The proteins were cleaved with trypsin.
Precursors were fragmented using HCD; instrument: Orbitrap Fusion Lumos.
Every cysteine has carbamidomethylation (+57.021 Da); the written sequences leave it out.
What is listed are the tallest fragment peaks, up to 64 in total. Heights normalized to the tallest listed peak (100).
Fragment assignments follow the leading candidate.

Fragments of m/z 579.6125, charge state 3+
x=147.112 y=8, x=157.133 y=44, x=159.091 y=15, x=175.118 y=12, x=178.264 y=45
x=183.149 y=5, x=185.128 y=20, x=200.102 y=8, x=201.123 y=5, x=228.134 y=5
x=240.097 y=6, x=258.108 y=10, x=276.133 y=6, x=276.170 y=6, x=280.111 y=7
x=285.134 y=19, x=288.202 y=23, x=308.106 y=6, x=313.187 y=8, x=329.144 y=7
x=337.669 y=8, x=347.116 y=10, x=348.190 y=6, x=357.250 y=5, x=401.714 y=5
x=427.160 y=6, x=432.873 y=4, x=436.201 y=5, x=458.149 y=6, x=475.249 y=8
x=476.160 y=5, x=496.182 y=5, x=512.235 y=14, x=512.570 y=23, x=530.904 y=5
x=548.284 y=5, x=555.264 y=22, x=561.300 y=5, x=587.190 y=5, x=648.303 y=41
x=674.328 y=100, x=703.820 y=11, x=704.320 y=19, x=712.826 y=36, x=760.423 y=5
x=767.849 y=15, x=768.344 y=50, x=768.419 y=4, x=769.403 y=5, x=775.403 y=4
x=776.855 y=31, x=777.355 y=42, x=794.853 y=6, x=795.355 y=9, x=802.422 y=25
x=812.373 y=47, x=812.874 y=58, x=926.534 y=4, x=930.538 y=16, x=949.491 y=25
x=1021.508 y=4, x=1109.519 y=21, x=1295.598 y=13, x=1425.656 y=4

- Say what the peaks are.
  y1 = 175.118, y2 = 288.202, y5 = 674.328, y5 2+ = 337.669, y6 = 802.422, y6 2+ = 401.714, y7 = 949.491, y7 2+ = 475.249, y8 = 1109.519, y8 2+ = 555.264, y9 = 1295.598, y9 2+ = 648.303, y10 2+ = 712.826, y11 2+ = 776.855, y12 2+ = 812.373, b2 = 185.128, b3 = 313.187, y10-H2O 2+ = 703.820, y11-H2O 2+ = 767.849, y11-NH3 2+ = 768.344, a2 = 157.133, internal AQ = 200.102, internal QE-H2O = 240.097, internal QE = 258.108, internal FK = 276.170, internal CF-CO = 280.111, internal CF = 308.106, internal AQE = 329.144, internal WC = 347.116, internal CFK = 436.201, internal EWC-H2O = 458.149, internal EWC = 476.160, immonium W = 159.091, y10-H2O 2+ isotope = 704.320, y11 2+ isotope = 777.355, y12 2+ isotope = 812.874

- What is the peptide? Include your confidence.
  LAQEWCFKPCEIR
Confidence in the match: near certain, 99%

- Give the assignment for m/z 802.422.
  mz=802.422; ion=y6; description=the last 6 residues (KPCEIR), charge 1+

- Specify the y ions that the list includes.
  y1, y2, y5, y6, y7, y8, y9, y10, y11 and y12.

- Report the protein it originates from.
  Guanine deaminase (GDA, A0A8I5MZX5, Papio anubis), residues 147 to 159.

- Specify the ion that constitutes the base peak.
  m/z 674.328 is labelled y5, which refers to the last 5 residues (PCEIR), charge 1+.